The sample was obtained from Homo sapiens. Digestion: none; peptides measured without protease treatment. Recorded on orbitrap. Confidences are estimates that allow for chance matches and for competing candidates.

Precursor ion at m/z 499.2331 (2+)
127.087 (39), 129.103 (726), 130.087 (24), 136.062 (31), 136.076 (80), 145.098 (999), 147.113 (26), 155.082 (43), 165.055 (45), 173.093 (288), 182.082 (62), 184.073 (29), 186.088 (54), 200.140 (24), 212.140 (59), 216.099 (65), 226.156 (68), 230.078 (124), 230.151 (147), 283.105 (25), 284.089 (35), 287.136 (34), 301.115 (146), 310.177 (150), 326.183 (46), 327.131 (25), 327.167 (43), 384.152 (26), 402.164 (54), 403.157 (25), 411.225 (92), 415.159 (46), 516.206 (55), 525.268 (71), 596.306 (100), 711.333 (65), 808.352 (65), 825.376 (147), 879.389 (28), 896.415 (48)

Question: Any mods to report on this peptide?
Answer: None to report.

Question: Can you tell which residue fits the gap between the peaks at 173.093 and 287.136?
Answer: Observed difference: 114.043. Matching residue: asparagine (N). Residue mass: 114.043.

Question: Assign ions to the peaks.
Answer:
182.082 y1
310.177 y2
411.225 y3
525.268 y4
596.306 y5
711.333 y6
825.376 y7
896.415 y8
173.093 b2
287.136 b3
402.164 b4
808.352 y7-17
879.389 y8-17
155.082 b2-18
384.152 b4-18
145.098 a2
186.088 internal AN
212.140 internal TK-18
216.099 internal NT
230.078 internal ND
230.151 internal TK
301.115 internal AND
415.159 internal NDAN
136.076 imm Y

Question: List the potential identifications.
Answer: TANDANTKY
Posterior probability: 99%

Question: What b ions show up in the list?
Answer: b2, b3 and b4.